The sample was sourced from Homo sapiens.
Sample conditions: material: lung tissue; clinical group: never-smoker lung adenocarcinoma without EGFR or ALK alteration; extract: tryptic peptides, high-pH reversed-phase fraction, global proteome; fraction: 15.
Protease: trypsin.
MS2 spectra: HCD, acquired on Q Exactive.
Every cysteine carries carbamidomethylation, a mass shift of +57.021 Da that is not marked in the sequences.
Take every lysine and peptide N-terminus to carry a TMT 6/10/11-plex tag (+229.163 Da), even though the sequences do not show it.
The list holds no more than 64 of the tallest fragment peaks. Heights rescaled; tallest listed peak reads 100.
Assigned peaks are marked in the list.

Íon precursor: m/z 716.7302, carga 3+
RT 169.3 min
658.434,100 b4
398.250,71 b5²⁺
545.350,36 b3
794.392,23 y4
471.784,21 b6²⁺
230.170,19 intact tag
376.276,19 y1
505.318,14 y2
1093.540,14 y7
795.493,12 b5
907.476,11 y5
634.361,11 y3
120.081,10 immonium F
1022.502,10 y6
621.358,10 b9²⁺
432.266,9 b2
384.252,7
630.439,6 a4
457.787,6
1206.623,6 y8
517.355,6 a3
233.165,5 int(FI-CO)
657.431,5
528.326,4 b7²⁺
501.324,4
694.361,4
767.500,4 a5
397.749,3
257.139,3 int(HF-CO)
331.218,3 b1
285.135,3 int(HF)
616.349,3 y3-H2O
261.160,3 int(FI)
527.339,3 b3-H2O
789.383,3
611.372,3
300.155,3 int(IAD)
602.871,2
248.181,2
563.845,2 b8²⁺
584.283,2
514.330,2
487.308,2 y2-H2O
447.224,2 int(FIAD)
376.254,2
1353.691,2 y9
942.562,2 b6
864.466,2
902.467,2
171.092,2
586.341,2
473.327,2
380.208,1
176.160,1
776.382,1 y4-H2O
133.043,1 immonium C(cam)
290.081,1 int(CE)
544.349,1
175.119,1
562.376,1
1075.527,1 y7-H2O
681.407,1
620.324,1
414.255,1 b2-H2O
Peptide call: TTLLHFIADICEEK (0.99)
Modifications: only the fixed ones; Chemical formula: C91[13C]8H160N20[15N]2O28S; Precursor mass error: -0.7 ppm; Protein's organism: Homo sapiens; Observed mass: 2147.169 Da; Stretches of unproven order: none